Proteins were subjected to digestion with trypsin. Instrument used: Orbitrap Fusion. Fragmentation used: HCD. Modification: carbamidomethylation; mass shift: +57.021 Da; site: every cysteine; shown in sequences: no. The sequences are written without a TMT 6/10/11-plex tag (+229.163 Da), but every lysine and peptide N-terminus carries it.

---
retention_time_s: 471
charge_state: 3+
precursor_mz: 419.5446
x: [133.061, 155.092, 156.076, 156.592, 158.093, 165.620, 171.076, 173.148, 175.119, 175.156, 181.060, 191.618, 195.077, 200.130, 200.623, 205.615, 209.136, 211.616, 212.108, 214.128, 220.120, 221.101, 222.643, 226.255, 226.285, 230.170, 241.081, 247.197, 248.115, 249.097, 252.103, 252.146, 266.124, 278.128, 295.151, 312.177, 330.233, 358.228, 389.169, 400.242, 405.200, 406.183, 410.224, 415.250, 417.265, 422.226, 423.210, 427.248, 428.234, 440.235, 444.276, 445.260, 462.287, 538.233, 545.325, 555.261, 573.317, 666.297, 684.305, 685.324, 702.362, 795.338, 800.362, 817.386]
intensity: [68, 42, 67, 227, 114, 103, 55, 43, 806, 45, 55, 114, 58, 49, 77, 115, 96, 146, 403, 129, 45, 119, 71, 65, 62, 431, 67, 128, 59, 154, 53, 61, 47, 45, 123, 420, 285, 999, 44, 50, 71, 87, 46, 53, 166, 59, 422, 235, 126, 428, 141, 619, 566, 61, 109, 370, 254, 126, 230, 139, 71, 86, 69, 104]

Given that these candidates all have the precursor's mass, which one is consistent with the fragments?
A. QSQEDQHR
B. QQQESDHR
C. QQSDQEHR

Best fit: A
The number of matched b and y ions is 11 for A, 4 for B and 6 for C.

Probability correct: 99%
Peak identities: 175.119 y1+, 312.177 y2+, 156.592 y2++, 440.235 y3+, 555.261 y4+, 684.305 y5+, 358.228 b1+, 445.260 b2+, 573.317 b3+, 702.362 b4+, 817.386 b5+, 158.093 y1-NH3+, 295.151 y2-NH3+, 422.226 y3-H2O+, 423.210 y3-NH3+, 212.108 y3-NH3++, 538.233 y4-NH3+, 666.297 y5-H2O+, 795.338 y6-NH3+, 427.248 b2-H2O+, 428.234 b2-NH3+, 800.362 b5-NH3+, 330.233 a1+, 417.265 a2+, 545.325 a3+, 266.124 QH internal, 230.170 cleaved tag